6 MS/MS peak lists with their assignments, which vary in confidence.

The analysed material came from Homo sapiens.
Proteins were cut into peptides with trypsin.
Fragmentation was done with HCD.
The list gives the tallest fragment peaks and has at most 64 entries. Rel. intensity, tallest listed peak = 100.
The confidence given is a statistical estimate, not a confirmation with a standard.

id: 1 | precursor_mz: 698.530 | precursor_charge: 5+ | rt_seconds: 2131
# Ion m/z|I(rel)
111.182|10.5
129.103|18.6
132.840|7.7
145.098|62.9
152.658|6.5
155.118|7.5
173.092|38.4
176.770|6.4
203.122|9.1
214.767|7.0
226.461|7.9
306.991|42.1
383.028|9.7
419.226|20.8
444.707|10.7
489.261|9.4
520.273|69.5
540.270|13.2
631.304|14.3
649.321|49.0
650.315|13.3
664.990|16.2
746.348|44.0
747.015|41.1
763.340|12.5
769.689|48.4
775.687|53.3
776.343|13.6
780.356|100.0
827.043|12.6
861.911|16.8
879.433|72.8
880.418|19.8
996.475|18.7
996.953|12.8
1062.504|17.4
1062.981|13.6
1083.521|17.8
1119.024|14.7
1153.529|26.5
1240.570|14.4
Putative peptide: TAPSGSEYRHPGASDRPQPTAMN[Deamidated]SIVMETGNTK, moderate, 65%; or TAPSGSEYRHPGASDRPQ[Deamidated]PTAMNSIVMETGNTK, very low, 20%
Localization is not certain.
Identified fragments, assuming the first: 780.356 (y7+), 879.433 (y8+), 520.273 (y5+), 145.098 (a2+), 649.321 (y6+), 173.092 (b2+), 1153.529 (y22++), 419.226 (y4+), 996.475 (b19++), 129.103 (y1-H2O+), 1062.504 (y10-NH3+), 861.911 (y16++), 1240.570 (b12+), 631.304 (y6-H2O+), 540.270 (y10++), 763.340 (y7-NH3+)

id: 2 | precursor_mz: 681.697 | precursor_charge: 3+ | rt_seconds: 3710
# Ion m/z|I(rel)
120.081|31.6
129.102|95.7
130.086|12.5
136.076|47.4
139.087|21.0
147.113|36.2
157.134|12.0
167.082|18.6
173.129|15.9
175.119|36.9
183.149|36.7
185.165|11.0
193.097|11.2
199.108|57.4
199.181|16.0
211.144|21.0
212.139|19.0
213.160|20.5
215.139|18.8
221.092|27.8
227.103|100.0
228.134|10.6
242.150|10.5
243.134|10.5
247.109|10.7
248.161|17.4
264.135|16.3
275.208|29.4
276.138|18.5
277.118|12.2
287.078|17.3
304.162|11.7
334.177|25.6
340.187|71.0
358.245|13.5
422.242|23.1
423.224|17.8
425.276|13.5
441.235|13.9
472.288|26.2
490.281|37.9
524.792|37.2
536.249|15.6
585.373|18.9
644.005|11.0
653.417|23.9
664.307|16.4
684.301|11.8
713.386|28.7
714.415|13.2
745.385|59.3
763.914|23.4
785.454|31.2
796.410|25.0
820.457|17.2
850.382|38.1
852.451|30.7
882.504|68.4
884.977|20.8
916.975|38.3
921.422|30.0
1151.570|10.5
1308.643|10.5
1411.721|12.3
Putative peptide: LPELTPAERDDLASIM[Oxidation]KK, high, 90%
Matched intensity: 34%
Identified fragments: 129.102 (y1-H2O+), 340.187 (b3+), 745.385 (y13++), 916.975 (y16++), 183.149 (a2+), 147.113 (y1+), 852.451 (y15++), 275.208 (y2+), 713.386 (y13-CH4SO++), 422.242 (y3+), 211.144 (b2+), 884.977 (y16-CH4SO++), 820.457 (y15-CH4SO++), 441.235 (internal PELT), 358.245 (y3-CH4SO+), 130.086 (y1-NH3+), 644.005 (y17+++)

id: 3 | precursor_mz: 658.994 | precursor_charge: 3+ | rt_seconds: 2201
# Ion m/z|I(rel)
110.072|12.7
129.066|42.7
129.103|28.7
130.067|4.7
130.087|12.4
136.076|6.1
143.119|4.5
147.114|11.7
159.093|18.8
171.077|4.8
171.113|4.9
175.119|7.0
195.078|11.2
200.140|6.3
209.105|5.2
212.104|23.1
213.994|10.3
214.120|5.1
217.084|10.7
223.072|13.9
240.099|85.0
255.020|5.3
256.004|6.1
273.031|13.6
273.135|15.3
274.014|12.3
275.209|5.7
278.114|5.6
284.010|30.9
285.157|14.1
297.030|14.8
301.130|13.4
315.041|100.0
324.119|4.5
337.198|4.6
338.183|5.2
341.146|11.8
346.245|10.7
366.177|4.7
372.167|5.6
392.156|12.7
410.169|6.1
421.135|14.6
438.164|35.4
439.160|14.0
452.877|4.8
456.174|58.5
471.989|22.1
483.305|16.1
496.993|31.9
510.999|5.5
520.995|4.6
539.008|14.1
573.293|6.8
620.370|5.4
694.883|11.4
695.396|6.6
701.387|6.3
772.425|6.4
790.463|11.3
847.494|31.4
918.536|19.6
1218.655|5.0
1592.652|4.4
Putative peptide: [Gln->pyro-Glu]-QQTDMAVNWAGGLHHAKK, very high, 99%
Matched intensity: 58%
Identified fragments: 240.099 (b2+), 456.174 (b4+), 129.066 (internal AG), 438.164 (b4-H2O+), 847.494 (y8+), 129.103 (y1-H2O+), 212.104 (a2+), 918.536 (y9+), 159.093 (Imm-W), 483.305 (y4+), 273.135 (internal NW-CO), 285.157 (internal AVN), 223.072 (b2-NH3+), 301.130 (internal NW), 110.072 (Imm-H), 130.087 (y1-NH3+), 341.146 (b3+), 147.114 (y1+), 694.883 (y13++), 790.463 (y7+), 346.245 (y3+), 217.084 (internal TD), 200.140 (internal AK), 275.209 (y2+), 372.167 (internal NWA), 620.370 (y5+), 209.105 (internal HA), 214.120 (internal VN), 1218.655 (y11+), 171.113 (internal AV), 337.198 (internal HAK), 143.119 (internal AV-CO), 324.119 (b3-NH3+)

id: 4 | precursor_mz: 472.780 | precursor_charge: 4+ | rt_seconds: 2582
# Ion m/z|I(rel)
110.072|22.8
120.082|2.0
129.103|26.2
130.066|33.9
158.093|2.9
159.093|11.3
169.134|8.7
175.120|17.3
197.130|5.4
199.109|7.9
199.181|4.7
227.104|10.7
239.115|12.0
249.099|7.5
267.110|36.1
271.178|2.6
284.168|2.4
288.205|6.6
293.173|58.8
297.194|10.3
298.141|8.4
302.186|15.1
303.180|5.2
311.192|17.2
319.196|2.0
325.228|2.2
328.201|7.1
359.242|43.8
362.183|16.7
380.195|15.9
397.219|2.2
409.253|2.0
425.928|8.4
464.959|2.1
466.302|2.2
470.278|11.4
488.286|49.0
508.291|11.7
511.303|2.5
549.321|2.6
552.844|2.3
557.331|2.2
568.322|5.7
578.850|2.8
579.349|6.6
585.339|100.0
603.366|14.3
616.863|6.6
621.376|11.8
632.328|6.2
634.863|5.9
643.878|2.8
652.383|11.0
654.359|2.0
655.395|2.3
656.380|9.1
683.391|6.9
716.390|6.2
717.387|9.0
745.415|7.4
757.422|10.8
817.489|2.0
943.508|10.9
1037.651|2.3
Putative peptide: HEIKLPVKWTAPEAIR, very high, 99%
Matched intensity: 77%
Identified fragments: 585.339 (y5+), 293.173 (y5++), 488.286 (y4+), 359.242 (y3+), 267.110 (b2+), 110.072 (Imm-H), 175.120 (y1+), 311.192 (b5++), 362.183 (b3-H2O+), 380.195 (b3+), 302.186 (b5-H2O++), 603.366 (b5-H2O+), 239.115 (a2+), 621.376 (b5+), 508.291 (b4+), 470.278 (y4-H2O+), 159.093 (Imm-W), 652.383 (b11++), 943.508 (y8+), 757.422 (y7+), 227.104 (internal PE), 656.380 (y6+), 169.134 (internal PV-CO), 298.141 (internal APE), 199.109 (internal PE-CO), 249.099 (b2-H2O+), 683.391 (internal PVKWTA), 616.863 (b10++), 288.205 (y2+), 197.130 (internal PV), 158.093 (y1-NH3+), 271.178 (y2-NH3+), 511.303 (internal PVKW), 284.168 (y5-H2O++), 557.331 (b9-H2O++), 325.228 (internal PVK), 409.253 (b7++)

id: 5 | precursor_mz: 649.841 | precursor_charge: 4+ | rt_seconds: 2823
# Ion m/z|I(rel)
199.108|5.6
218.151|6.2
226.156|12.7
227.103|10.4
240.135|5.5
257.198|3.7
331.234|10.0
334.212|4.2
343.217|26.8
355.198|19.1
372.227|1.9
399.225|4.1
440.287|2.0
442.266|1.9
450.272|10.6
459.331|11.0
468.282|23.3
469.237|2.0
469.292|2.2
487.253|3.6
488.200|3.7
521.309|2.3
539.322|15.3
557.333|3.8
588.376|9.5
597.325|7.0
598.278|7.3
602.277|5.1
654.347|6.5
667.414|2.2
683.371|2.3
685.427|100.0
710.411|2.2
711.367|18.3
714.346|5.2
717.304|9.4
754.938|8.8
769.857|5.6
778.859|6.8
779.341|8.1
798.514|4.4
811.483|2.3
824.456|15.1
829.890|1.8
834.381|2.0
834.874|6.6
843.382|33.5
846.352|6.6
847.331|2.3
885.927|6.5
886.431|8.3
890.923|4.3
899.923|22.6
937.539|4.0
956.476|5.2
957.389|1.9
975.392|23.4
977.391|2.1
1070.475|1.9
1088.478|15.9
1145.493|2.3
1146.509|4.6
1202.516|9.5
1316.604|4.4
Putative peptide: KKDDDDEEIGGPKEELIPEKLAK, very high, 99%
Matched intensity: 79%
Identified fragments: 685.427 (y6+), 843.382 (b15++), 343.217 (y6++), 975.392 (b8+), 468.282 (internal IPEK), 899.923 (b16++), 355.198 (b3-NH3+), 1088.478 (b9+), 539.322 (internal PEKLA), 226.156 (internal PK), 459.331 (y4+), 227.103 (internal PE), 331.234 (y3+), 1202.516 (b11+), 588.376 (y5+), 717.304 (b6+), 754.938 (y14++), 597.325 (internal PKEEL), 778.859 (b14++), 834.874 (b15-NH3++), 846.352 (b7+), 218.151 (y2+), 769.857 (b14-H2O++), 199.108 (internal PE-CO), 956.476 (b17++), 714.346 (b13++), 602.277 (b5+), 798.514 (y7+), 890.923 (b16-H2O++), 334.212 (y6-H2O++), 488.200 (b8++), 257.198 (b2+), 487.253 (b4+), 1145.493 (b10+), 811.483 (y15++), 667.414 (y6-H2O+), 710.411 (internal PKEELI), 834.381 (b15-H2O++), 469.237 (b4-H2O+), 442.266 (internal EKLA), 372.227 (b3+), 1070.475 (b9-H2O+), 957.389 (b8-H2O+)

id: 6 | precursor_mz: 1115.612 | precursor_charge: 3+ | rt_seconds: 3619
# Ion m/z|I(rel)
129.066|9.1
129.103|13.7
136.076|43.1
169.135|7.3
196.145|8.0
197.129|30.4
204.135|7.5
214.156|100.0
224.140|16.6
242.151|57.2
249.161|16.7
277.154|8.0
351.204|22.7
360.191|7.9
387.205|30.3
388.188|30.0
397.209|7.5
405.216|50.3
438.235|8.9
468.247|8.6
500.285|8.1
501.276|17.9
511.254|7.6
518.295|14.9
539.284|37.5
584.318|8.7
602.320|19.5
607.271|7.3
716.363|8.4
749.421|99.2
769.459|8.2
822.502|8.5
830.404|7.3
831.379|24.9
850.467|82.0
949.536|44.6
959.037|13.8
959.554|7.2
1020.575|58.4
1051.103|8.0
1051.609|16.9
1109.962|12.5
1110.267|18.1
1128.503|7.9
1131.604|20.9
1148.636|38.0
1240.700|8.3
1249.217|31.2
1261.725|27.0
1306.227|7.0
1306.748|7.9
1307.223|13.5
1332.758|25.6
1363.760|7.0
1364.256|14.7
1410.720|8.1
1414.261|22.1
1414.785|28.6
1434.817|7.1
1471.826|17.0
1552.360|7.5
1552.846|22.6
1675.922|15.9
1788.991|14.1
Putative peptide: QIYLTDNPEAVAIKLNQTALQAVTPITSFGK, very high, 99%
Matched intensity: 82%
Identified fragments: 214.156 (a2+), 749.421 (y7+), 850.467 (y8+), 1020.575 (y10+), 242.151 (b2+), 405.216 (b3+), 949.536 (y9+), 136.076 (Imm-Y), 1148.636 (y11+), 539.284 (y5+), 1249.217 (y24++), 387.205 (b3-H2O+), 388.188 (b3-NH3+), 1261.725 (y12+), 1332.758 (y13+), 831.379 (b7-NH3+), 351.204 (y3+), 1414.261 (y27++), 1131.604 (y11-NH3+), 602.320 (b5-NH3+), 501.276 (b4-NH3+), 1051.609 (y20++ isotope), 249.161 (internal IY-CO), 224.140 (b2-H2O+), 1675.922 (y16+), 518.295 (b4+), 1364.256 (y26++ isotope), 1788.991 (y17+), 959.037 (y18++), 129.103 (y1-H2O+), 438.235 (y4+), 468.247 (internal PEAVA), 716.363 (b6-H2O+), 1240.700 (y24-NH3++), 1410.720 (b13-H2O+), 500.285 (b4-H2O+), 277.154 (internal IY), 1051.103 (y20++), 397.209 (internal PEAV), 1552.360 (y29++), 204.135 (y2+), 830.404 (b7-H2O+), 1363.760 (y26++), 1306.227 (y25++)